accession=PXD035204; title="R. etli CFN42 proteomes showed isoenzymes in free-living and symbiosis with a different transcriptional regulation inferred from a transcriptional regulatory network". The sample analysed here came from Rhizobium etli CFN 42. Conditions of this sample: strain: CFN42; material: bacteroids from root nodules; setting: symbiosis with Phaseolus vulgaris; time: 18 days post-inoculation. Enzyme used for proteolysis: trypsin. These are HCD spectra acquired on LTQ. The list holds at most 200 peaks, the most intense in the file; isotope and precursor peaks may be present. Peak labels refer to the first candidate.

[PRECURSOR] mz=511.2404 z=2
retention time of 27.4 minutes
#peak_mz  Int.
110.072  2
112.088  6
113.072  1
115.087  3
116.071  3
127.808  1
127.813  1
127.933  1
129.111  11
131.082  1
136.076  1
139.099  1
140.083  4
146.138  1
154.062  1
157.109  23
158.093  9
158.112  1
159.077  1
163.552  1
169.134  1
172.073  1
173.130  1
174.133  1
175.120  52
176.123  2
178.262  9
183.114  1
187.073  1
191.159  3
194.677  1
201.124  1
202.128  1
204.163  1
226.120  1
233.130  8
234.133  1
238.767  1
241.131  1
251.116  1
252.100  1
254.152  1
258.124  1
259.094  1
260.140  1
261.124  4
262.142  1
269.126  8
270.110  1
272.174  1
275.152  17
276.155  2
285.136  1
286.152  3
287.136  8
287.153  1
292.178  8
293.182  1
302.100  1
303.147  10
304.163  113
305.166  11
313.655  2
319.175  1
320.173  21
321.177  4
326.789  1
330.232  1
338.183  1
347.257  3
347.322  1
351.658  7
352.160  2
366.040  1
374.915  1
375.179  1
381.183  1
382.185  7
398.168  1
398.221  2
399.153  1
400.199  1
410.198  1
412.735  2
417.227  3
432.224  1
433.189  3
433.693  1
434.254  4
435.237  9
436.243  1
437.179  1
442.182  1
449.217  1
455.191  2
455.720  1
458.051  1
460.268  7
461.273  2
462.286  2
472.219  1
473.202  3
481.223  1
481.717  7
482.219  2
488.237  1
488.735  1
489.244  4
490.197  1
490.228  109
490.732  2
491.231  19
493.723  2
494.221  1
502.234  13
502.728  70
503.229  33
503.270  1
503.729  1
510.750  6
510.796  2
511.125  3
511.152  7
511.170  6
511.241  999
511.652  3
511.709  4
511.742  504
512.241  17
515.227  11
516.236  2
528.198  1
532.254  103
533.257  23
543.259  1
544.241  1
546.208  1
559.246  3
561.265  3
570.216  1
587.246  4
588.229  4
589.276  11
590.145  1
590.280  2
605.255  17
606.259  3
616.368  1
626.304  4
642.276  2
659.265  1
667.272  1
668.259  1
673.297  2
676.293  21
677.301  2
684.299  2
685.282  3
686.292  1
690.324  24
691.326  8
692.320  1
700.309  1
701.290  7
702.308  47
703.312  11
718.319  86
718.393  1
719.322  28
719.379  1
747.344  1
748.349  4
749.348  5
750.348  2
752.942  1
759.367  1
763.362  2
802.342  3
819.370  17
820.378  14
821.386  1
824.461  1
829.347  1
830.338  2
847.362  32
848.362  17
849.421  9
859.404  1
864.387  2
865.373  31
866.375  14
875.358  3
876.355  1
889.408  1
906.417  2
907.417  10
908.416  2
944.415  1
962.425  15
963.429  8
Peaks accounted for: 511.241 parent++, 511.742 parent++ iso1, 304.163 y2, 490.228 y4, 532.254 b4, 718.319 b6, 502.728 parent-NH3++, 175.120 y1, 702.308 y6, 503.229 parent-NH3++ iso1, 847.362 b7, 865.373 y7, 719.322 b6 iso1, 690.324 a6, 533.257 b4 iso1, 157.109 y1-H2O, 320.173 b2, 491.231 y4 iso1, 605.255 y5, 819.370 a7, 512.241 parent++ iso2, 848.362 b7 iso1, 866.375 y7 iso1, 820.378 a7 iso1, 502.234 parent-H2O++, 305.166 y2 iso1, 515.227 b4-NH3, 703.312 y6 iso1, 589.276 b5, 303.147 b2-NH3, 158.093 y1-NH3, 691.326 a6 iso1, 233.130 internal YP-CO, 287.136 y2-NH3, 292.178 a2, 351.658 y6++, 701.290 b6-NH3, 112.088 R-NH3 immonium, 588.229 y5-NH3, 587.246 y5-H2O, 261.124 internal YP, 321.177 b2 iso1, 433.189 y7++, 417.227 b3, 473.202 y4-NH3, 606.259 y5 iso1, 286.152 y2-H2O, 685.282 y6-NH3, 830.338 b7-NH3, 590.280 b5 iso1, 352.160 y6++ iso1, 684.299 y6-H2O, 176.123 y1 iso1, 516.236 b4-NH3 iso1, 399.153 internal PN[+0.9840]GE, 472.219 y4-H2O, 528.198 internal PN[+0.9840]GEE, 136.076 Y immonium, 821.386 a7 iso2, 700.309 b6-H2O, 293.182 a2 iso1, 187.073 internal GE, 159.077 internal GE-CO, 400.199 b3-NH3, 433.693 y7++ iso1, 302.100 internal N[+0.9840]GE, 829.347 b7-H2O, 287.153 y2-H2O iso1, 270.110 internal PN[+0.9840]G, 503.729 parent-NH3++ iso2, 158.112 y1-H2O iso1, 234.133 internal YP-CO iso1, 259.094 internal EE
Peptide candidates:
- RYPN[+0.9840]GEER: high, 99%
PTMs: deamidation on N4
Mass error: +3.7 ppm
Share of listed intensity explained: 90%
Backbone bonds with an ion: 7 of 7
Species: Rhizobium etli
Residues the ladder does not order: none